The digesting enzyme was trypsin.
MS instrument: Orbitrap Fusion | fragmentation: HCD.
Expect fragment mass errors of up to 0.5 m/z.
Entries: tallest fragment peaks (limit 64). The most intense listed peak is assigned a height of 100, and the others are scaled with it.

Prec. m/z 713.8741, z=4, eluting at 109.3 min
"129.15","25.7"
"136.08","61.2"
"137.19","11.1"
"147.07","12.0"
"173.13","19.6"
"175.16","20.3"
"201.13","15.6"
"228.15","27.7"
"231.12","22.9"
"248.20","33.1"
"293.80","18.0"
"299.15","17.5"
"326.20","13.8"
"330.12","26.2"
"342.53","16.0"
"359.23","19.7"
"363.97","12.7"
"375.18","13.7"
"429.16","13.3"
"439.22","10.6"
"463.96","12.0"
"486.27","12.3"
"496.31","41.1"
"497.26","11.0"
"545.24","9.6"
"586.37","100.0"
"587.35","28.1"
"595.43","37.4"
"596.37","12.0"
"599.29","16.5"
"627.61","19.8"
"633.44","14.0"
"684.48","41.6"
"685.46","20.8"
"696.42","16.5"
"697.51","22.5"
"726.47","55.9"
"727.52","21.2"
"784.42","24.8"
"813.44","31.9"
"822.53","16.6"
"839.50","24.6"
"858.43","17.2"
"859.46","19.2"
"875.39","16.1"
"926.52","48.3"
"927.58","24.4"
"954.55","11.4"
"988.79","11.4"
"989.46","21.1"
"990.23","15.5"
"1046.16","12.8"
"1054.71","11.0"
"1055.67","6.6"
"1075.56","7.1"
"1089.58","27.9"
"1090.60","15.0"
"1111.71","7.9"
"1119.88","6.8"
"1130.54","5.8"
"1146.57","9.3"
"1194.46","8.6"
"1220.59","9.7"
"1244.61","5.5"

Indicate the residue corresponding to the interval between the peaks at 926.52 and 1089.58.
Measured gap 163.06 versus residue mass 163.06: a match to tyrosine (Y).

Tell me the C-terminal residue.
R, arginine.

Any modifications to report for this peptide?
Yes, as follows: oxidation on M6.

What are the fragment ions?
175.16 is y1; 359.23 is y3; 496.31 is y4; 595.43 is y5; 726.47 is y6; 839.50 is y7; 926.52 is y8; 463.96 is y8^2; 1089.58 is y9; 1220.59 is y10; 875.39 is y15^2; 627.61 is y16^3; 989.46 is y17^2; 697.51 is y18^3; 784.42 is y20^3; 486.27 is b4-NH3; 599.29 is b5-NH3; 858.43 is b7-H2O; 859.46 is b7-NH3; 248.20 is a2; 136.08 is immonium Y; 497.26 is y4 isotope; 596.37 is y5 isotope; 727.52 is y6 isotope; 927.58 is y8 isotope; 1090.60 is y9 isotope

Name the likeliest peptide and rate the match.
QFINLM[Oxidation]LPMKETGLMYSIMVHALR (high, 95%)

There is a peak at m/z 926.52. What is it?
m/z 926.52 is labelled y8, which refers to the last 8 residues (SIMVHALR), charge 1+.

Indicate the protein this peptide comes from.
DNA-dependent protein kinase catalytic subunit (PRKDC, P78527), residues 3966 to 3989.

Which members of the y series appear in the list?
y1, y3, y4, y5, y6, y7, y8, y9, y10, y15, y16, y17, y18 and y20.